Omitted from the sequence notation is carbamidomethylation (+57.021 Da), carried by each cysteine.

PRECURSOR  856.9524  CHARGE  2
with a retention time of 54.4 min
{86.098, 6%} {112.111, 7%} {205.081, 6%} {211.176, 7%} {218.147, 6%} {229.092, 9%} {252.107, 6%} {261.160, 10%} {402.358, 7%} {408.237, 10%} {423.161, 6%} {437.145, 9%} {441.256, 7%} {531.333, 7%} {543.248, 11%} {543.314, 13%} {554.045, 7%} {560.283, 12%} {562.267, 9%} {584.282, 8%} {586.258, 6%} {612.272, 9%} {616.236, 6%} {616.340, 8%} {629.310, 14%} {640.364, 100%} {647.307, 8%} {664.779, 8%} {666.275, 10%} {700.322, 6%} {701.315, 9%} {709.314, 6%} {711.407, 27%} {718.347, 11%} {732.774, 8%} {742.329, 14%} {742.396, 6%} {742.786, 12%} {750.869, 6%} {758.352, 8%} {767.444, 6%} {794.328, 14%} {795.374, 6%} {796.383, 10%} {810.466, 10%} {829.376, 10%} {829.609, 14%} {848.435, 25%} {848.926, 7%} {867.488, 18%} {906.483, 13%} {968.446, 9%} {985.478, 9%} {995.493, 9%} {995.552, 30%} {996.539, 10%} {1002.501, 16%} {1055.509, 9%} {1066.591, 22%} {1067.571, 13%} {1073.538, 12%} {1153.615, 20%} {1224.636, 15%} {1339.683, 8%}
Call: LFNNASAGAGVAPPLDAK, probability 99%
Modified residues: none; Monoisotopic mass: 1711.8893 Da; Mass error: +0.5 ppm; Explained intensity: 58%; Protein match: Far upstream element-binding protein 2 (L484_019523, W9R3G4); Protein positions: 74-91; Precursor neutral mass: 1711.890 Da; Order not shown by the fragments: L1-F2, G8-A9, P14-D16, A17-K18
Fragment assignments:
{86.098, 6%}[immonium L/I] {112.111, 7%}[unknown] {205.081, 6%}[unknown] {211.176, 7%}[unknown] {218.147, 6%}[y2] {229.092, 9%}[int NN] {252.107, 6%}[unknown] {261.160, 10%}[b2] {402.358, 7%}[unknown] {408.237, 10%}[unknown] {423.161, 6%}[unknown] {437.145, 9%}[unknown] {441.256, 7%}[unknown] {531.333, 7%}[unknown] {543.248, 11%}[b5-NH3] {543.314, 13%}[y5] {554.045, 7%}[unknown] {560.283, 12%}[b5] {562.267, 9%}[unknown] {584.282, 8%}[unknown] {586.258, 6%}[unknown] {612.272, 9%}[unknown] {616.236, 6%}[unknown] {616.340, 8%}[unknown] {629.310, 14%}[b6-H2O] {640.364, 100%}[y6] {647.307, 8%}[b6] {664.779, 8%}[unknown] {666.275, 10%}[unknown] {700.322, 6%}[unknown] {701.315, 9%}[b7-NH3] {709.314, 6%}[unknown] {711.407, 27%}[y7] {718.347, 11%}[b7] {732.774, 8%}[unknown] {742.329, 14%}[unknown] {742.396, 6%}[unknown] {742.786, 12%}[unknown] {750.869, 6%}[unknown] {758.352, 8%}[b8-NH3] {767.444, 6%}[unknown] {794.328, 14%}[unknown] {795.374, 6%}[unknown] {796.383, 10%}[unknown] {810.466, 10%}[y8] {829.376, 10%}[b9-NH3] {829.609, 14%}[unknown] {848.435, 25%}[parent-NH3^2] {848.926, 7%}[unknown] {867.488, 18%}[y9] {906.483, 13%}[unknown] {968.446, 9%}[unknown] {985.478, 9%}[b11-NH3] {995.493, 9%}[unknown] {995.552, 30%}[y11] {996.539, 10%}[unknown] {1002.501, 16%}[b11] {1055.509, 9%}[b12-H2O] {1066.591, 22%}[y12] {1067.571, 13%}[unknown] {1073.538, 12%}[b12] {1153.615, 20%}[y13] {1224.636, 15%}[y14] {1339.683, 8%}[unknown]

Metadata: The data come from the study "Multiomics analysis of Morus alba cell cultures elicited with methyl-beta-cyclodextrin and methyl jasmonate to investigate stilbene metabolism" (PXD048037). Derived from Morus alba. For digestion, trypsin was used. Instrument: 6550 iFunnel Q-TOF LC/MS (fragmentation by CID).